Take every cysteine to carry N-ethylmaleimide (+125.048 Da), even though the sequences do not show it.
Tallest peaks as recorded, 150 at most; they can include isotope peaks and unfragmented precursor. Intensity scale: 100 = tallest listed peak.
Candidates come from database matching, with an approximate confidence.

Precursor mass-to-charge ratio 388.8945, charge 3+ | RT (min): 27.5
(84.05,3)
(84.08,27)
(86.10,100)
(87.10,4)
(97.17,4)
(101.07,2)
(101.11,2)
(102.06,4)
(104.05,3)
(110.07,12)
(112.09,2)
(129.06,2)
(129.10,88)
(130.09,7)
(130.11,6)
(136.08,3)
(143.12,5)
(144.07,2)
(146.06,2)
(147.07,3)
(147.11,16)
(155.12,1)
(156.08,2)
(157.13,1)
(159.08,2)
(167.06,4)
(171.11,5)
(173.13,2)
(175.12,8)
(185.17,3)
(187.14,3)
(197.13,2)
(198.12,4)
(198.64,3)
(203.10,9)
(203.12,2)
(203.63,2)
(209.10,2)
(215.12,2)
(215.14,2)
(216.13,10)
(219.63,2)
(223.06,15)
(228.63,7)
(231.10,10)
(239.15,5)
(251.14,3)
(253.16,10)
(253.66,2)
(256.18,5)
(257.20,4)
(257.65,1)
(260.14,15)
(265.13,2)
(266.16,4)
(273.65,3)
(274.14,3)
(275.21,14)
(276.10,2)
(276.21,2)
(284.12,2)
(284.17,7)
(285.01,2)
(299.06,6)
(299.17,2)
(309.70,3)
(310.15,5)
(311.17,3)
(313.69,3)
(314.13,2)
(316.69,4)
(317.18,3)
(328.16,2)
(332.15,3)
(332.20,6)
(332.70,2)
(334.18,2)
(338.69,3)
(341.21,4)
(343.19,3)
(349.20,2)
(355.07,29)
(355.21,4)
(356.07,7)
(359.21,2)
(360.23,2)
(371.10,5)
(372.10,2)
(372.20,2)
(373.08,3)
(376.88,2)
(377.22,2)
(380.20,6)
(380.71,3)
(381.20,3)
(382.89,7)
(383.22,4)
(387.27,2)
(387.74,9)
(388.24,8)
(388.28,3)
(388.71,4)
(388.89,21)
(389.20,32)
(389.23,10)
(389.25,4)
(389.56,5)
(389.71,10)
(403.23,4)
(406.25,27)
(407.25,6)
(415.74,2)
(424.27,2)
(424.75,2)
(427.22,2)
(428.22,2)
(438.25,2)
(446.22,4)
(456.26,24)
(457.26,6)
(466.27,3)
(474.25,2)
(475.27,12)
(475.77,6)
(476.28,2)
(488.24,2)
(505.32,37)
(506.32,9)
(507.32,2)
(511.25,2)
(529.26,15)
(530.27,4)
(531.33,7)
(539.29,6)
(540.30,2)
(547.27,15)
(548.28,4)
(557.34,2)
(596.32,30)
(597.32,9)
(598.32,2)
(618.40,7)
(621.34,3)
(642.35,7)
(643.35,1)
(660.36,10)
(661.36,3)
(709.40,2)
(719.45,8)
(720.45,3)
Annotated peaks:
147.11 → y1
275.21 → y2
406.25 → y3
203.63 → y3^2
505.32 → y4
253.16 → y4^2
618.40 → y5
309.70 → y5^2
719.45 → y6
360.23 → y6^2
424.75 → y7^2
475.27 → y8^2
317.18 → y8^3
216.13 → b2
446.22 → b4
547.27 → b5
274.14 → b5^2
660.36 → b6
129.10 → y1-H2O
130.09 → y1-NH3
257.20 → y2-H2O
388.24 → y3-H2O
415.74 → y7-H2O^2
466.27 → y8-H2O^2
198.12 → b2-H2O
299.17 → b3-H2O
428.22 → b4-H2O
529.26 → b5-H2O
265.13 → b5-H2O^2
642.35 → b6-H2O
382.89 → prec-H2O^3
388.89 → prec^3
187.14 → int TL-CO
197.13 → int TL-H2O
203.10 → int TE-CO
215.14 → int TL
231.10 → int TE
260.14 → int MK
314.13 → int TET-H2O
332.15 → int TET
359.21 → int VMK
84.05 → Imm-E-H2O
84.08 → Imm-K-NH3
86.10 → Imm-L/I
101.11 → Imm-K
102.06 → Imm-E
104.05 → Imm-M
87.10 → Imm-L/I iso1
130.11 → y1-H2O iso1
253.66 → y4^2 iso1
276.21 → y2 iso1
383.22 → prec-H2O^3 iso1
389.23 → prec^3 iso1
389.56 → prec^3 iso2
407.25 → y3 iso1
475.77 → y8^2 iso1
476.28 → y8^2 iso2
506.32 → y4 iso1
507.32 → y4 iso2
530.27 → b5-H2O iso1
548.28 → b5 iso1
643.35 → b6-H2O iso1
661.36 → b6 iso1
720.45 → y6 iso1
Candidate: SKTETLVMKK
Conf.: very high, 99%
Alternative assignments: none found
Mods: none
Formula: C50H93N13O16S
Precursor mass error: +2.8 ppm
Backbone bonds with an ion: 8 of 9
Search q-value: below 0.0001
Taxon: Drosophila melanogaster
Neutral mass: 1163.662 Da
Order taken from the database: S1-K2

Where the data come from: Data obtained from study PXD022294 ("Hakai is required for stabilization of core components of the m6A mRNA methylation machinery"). The sample material stems from Drosophila melanogaster. The sample: strain: S2R+; material: cells; genotype: control knockdown (lacZ dsRNA). Digested with trypsin. Spectra were recorded on Q Exactive Plus using HCD fragmentation.